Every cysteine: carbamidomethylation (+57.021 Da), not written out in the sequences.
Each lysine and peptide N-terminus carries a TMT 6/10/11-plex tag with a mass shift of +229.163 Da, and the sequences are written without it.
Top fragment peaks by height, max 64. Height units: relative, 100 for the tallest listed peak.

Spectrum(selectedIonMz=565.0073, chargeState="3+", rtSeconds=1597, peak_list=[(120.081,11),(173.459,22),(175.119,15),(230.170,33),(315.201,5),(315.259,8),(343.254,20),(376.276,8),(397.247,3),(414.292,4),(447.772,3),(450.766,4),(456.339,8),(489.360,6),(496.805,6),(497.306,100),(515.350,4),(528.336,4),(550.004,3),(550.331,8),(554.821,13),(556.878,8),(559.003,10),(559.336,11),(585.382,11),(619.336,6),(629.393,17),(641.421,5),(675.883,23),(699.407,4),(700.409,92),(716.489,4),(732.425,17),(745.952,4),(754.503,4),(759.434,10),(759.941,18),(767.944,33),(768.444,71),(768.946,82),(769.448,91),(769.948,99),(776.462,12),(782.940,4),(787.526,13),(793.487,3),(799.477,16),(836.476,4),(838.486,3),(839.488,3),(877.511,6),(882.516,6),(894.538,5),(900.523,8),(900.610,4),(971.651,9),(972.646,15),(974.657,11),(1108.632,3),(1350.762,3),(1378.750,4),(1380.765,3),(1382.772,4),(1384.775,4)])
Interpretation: LLEDVTFNKR - 99%
Mods: only the fixed ones
Calculated mass: 1691.9976 Da
Precursor mass error: +1.5 ppm
Taxon: Homo sapiens
Observed mass: 1692.000 Da
Peak labels:
y1+: 175.119
y4+: 793.487
y4++: 397.247
y5+: 894.538
y5++: 447.772
y6++: 497.306
y7+: 1108.632
y7++: 554.821
y8++: 619.336
y9+: 1350.762
y9++: 675.883
b1+: 343.254
b2+: 456.339
b3+: 585.382
b4+: 700.409
b5+: 799.477
b6+: 900.523
y2-NH3+: 515.350
y3-NH3+: 629.393
y3-NH3++: 315.201
y4-NH3+: 776.462
y5-NH3+: 877.511
b6-H2O+: 882.516
a1+: 315.259
precursor-H2O+++: 559.003
precursor-NH3+++: 559.336
Imm-F: 120.081
cleaved tag: 230.170

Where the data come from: The sample was obtained from Homo sapiens. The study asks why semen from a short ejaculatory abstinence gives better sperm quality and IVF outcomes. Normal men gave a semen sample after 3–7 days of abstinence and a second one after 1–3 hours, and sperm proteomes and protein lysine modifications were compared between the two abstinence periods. Sample details: material: sperm from semen; clinical group: normal. The digest was prepared with trypsin. Instrument used: Orbitrap Fusion. Fragmentation used: HCD.